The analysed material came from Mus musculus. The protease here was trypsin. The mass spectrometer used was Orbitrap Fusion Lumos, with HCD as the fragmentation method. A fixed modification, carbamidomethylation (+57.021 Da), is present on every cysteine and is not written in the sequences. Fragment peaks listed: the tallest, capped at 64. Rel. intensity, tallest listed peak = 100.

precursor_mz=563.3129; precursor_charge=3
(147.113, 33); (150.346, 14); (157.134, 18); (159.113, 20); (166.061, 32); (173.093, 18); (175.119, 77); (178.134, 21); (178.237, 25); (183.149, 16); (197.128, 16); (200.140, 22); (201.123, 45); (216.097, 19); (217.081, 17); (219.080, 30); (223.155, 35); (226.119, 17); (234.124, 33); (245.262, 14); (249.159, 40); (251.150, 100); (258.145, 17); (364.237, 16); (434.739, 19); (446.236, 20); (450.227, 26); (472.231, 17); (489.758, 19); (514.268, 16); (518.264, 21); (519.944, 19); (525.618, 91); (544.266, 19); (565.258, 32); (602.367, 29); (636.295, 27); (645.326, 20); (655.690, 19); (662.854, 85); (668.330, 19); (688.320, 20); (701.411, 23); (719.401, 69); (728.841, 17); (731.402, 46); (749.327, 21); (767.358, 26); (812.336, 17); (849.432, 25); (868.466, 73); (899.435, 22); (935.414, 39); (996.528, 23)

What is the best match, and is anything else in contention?
LHISQLQHENSILR
Conf.: high, 99%
Next best: none

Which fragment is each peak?
175.12 [y(1)] | 223.16 [a(2)] | 251.15 [b(2)] | 364.24 [b(3)] | 434.74 [y(7)++] | 489.76 [y(8)-H2O++] | 525.62 [y(13)+++] | 602.37 [y(5)] | 662.85 [y(11)++] | 719.40 [y(12)++] | 731.40 [y(6)] | 868.47 [y(7)] | 996.53 [y(8)]